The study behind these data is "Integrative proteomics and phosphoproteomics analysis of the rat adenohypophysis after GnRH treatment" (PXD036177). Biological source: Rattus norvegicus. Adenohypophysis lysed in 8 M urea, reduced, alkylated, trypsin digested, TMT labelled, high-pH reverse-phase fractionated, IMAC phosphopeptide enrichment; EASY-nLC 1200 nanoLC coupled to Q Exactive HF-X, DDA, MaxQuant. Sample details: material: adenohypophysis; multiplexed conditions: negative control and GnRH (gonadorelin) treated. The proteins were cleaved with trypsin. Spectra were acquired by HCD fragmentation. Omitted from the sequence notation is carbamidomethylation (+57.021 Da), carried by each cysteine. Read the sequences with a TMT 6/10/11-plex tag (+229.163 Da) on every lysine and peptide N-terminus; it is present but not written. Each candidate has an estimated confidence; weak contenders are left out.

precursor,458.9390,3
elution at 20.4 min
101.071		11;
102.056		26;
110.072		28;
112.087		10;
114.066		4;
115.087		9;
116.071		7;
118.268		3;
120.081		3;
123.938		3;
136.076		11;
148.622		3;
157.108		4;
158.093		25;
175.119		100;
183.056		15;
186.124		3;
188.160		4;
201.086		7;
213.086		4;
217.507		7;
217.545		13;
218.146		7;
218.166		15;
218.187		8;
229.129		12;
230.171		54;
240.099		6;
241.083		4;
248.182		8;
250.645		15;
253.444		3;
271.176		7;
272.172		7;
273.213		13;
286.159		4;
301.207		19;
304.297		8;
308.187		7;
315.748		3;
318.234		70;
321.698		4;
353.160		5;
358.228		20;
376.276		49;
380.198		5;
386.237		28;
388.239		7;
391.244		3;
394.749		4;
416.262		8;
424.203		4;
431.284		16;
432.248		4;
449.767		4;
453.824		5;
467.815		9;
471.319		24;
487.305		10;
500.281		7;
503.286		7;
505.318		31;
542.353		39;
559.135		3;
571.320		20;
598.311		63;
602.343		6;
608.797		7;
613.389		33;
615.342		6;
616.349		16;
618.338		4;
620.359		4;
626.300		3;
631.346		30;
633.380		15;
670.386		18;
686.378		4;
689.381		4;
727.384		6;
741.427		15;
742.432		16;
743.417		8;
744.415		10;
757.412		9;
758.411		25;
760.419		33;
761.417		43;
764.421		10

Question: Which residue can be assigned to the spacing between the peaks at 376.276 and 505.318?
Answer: Measured gap 129.042 versus residue mass 129.043: a match to glutamate (E).

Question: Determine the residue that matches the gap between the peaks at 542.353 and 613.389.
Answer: They sit 71.036 apart, and that matches alanine (A) (residue mass 71.037).

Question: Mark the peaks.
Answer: 101.071 imm. Q; 102.056 imm. E; 230.171 tag ion; 308.187 y3-H2O 2+; 358.228 b1; 376.276 y1; 471.319 b2; 487.305 y2-H2O; 500.281 y7-H2O 2+; 505.318 y2; 542.353 b3; 613.389 b4; 616.349 y3-NH3; 633.380 y3; 742.432 b5; 744.415 y4-H2O

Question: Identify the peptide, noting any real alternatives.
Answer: QLAAEQEK
ID confidence: very high
Other possibilities: none

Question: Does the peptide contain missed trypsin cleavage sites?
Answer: Missed cleavages: none.

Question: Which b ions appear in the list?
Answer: b1, b2, b3, b4 and b5.

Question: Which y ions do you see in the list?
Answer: y1, y2 and y3.